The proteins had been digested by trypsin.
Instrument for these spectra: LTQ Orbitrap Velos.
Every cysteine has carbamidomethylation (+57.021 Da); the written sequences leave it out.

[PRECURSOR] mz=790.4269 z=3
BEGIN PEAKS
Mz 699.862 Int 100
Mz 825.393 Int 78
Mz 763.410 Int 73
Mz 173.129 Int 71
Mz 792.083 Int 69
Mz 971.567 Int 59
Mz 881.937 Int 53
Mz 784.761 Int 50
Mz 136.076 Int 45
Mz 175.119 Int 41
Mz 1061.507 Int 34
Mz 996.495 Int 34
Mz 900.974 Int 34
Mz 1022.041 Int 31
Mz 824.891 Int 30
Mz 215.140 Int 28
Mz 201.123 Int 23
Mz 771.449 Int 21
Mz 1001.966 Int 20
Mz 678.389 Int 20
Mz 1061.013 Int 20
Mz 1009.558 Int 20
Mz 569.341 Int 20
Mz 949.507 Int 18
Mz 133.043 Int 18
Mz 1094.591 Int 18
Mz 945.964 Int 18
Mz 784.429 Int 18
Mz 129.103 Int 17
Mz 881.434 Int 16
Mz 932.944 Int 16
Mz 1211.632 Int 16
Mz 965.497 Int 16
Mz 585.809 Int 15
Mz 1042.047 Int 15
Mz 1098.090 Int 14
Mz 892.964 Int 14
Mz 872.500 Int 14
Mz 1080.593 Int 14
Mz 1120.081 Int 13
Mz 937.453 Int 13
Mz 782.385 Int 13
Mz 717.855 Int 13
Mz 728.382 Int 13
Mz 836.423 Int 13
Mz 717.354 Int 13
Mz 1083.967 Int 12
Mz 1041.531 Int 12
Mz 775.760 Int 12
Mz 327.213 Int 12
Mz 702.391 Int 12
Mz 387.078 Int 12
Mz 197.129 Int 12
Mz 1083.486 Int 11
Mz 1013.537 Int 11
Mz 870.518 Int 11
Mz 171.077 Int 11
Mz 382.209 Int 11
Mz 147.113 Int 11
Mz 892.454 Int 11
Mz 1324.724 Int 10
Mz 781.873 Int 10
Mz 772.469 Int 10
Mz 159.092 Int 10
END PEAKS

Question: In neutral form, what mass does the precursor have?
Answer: Evaluating 3 × (m/z − 1.00728) gives 2368.259 Da.

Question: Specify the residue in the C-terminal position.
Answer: Arginine (R)

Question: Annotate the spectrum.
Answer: {"175.119": "y1 +R", "771.449": "y8", "870.518": "y9 +V", "971.567": "y10 +T", "678.389": "y13++ +RLD", "900.974": "y17++", "965.497": "y18++ +E", "1022.041": "y19++ +L", "327.213": "b3 +LGR", "569.341": "b5 +LE", "585.809": "b10++", "699.862": "b12++ +LD", "892.454": "b17++", "1098.090": "b21++", "1120.081": "y21-NH3++", "996.495": "b9-H2O", "784.429": "parent-H2O+++", "784.761": "parent-NH3+++", "133.043": "imm. C(cam)"}

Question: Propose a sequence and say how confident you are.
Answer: LGRLEGVCERLDTVAGGLQGLR
ID confidence: 0.99

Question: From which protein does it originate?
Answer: EMILIN-1 (Emilin1, Q99K41), residues 728 to 749.

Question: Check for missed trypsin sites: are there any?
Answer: 2 missed, following R3 and R10.